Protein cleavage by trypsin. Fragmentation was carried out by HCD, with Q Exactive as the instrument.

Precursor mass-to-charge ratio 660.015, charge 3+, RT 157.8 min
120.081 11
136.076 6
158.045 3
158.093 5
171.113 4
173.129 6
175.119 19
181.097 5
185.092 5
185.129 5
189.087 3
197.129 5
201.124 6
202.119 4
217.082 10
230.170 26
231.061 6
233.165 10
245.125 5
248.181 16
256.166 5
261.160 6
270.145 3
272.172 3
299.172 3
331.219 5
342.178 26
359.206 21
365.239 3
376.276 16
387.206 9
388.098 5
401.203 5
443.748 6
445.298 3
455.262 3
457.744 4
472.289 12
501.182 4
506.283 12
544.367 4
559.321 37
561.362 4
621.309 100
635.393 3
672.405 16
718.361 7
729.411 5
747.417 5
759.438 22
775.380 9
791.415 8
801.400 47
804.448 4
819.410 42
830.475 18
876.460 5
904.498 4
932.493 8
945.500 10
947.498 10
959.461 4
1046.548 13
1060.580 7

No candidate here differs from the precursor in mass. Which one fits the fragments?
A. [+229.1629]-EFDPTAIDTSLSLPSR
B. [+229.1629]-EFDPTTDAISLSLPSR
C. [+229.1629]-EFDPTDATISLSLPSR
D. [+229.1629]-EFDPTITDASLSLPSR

Answer D: [+229.1629]-EFDPTITDASLSLPSR. A count of matched b and y ions gives 10 for A, 10 for B, 10 for C and 13 for D.

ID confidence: 0.99
Assignments: 120.08 -> imm. F, 158.09 -> y1-NH3, 173.13 -> int. SL-CO, 175.12 -> y1, 185.09 -> int. PS, 189.09 -> int. TD-CO, 201.12 -> int. SL, 217.08 -> int. TD, 230.17 -> tag ion, 245.13 -> y2-NH3, 331.22 -> a1, 342.18 -> y3-NH3, 401.20 -> int. ITDA, 455.26 -> y4-NH3, 472.29 -> y4, 506.28 -> b2, 559.32 -> y5, 621.31 -> b3, 672.41 -> y6, 718.36 -> b4, 759.44 -> y7, 791.42 -> a5, 801.40 -> b5-H2O, 819.41 -> b5, 830.48 -> y8, 904.50 -> a6, 932.49 -> b6, 945.50 -> y9, 1046.55 -> y10